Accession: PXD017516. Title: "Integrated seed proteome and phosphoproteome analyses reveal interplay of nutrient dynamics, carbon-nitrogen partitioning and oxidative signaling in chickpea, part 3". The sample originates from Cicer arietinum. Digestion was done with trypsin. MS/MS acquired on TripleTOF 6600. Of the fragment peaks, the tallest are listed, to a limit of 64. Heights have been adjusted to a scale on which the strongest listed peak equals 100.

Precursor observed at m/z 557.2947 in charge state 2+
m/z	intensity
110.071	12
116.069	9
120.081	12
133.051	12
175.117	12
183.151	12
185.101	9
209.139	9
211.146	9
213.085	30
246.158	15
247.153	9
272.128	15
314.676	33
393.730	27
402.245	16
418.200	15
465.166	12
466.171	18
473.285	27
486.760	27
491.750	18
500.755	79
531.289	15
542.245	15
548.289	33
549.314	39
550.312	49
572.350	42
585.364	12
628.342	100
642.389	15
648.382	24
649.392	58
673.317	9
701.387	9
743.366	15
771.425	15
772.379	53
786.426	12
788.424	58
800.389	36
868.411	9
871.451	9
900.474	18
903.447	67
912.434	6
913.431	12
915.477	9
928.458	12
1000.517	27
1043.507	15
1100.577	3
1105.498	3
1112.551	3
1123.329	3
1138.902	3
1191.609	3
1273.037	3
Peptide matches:
1) LPDSEVGQIR, 0.90
Modified residues: none
Molecular formula: C47H80N14O17
Calculated mass: 1112.5826 Da
Mass error: -6.9 ppm
Bond coverage: 7 of 9
Organism: Cicer arietinum
Precursor neutral mass: 1112.575 Da
Residues the ladder does not order: G7-I9
Annotated peaks:
- 175.117: y1
- 183.151: a2
- 211.146: b2
- 473.285: y4
- 491.750: y9-H2O++
- 500.755: y9++
- 542.245: b5
- 548.289: precursor-H2O++
- 572.350: y5
- 701.387: y6
- 788.424: y7
- 903.447: y8
- 1000.517: y9